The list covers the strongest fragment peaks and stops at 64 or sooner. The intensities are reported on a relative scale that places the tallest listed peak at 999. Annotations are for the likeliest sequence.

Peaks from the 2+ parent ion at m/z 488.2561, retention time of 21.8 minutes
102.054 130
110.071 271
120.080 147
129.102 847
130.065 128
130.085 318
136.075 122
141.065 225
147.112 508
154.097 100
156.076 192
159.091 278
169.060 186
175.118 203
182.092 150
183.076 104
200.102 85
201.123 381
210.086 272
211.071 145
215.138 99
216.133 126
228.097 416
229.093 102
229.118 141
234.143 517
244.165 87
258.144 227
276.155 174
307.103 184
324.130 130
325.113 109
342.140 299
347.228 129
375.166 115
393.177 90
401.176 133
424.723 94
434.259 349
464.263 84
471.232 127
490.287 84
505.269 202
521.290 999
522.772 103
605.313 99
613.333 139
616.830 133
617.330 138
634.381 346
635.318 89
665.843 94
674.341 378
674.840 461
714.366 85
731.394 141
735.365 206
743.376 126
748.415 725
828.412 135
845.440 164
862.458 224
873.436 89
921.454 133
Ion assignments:
- y1, 147.112
- y2, 234.143
- y3, 347.228
- y4, 434.259
- y5, 521.290
- y7, 748.415
- y8, 862.458
- b2, 228.097
- b3, 342.140
- y1-H2O, 129.102
- y1-NH3, 130.085
- y2-H2O, 216.133
- y7-NH3, 731.394
- y8-NH3, 845.440
- b2-H2O, 210.086
- b2-NH3, 211.071
- b3-H2O, 324.130
- b3-NH3, 325.113
- a2, 200.102
- LS internal, 201.123
- NN internal, 229.093
Candidates, best first:
#1 [Acetyl]-ANNLSSLSK (confidence 99%)
Mods: acetylation on the N-terminus
Formula: C40H70N12O16
Monoisotopic mass: 974.5033 Da
Intensity explained: 51%
Source protein: Vesicle-trafficking protein SEC22b (SEC22B, O75396)
Protein positions: 170-178
Order taken from the database: none

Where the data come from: In terms of species, the sample is from Homo sapiens. enzyme=trypsin. Frag. method: HCD.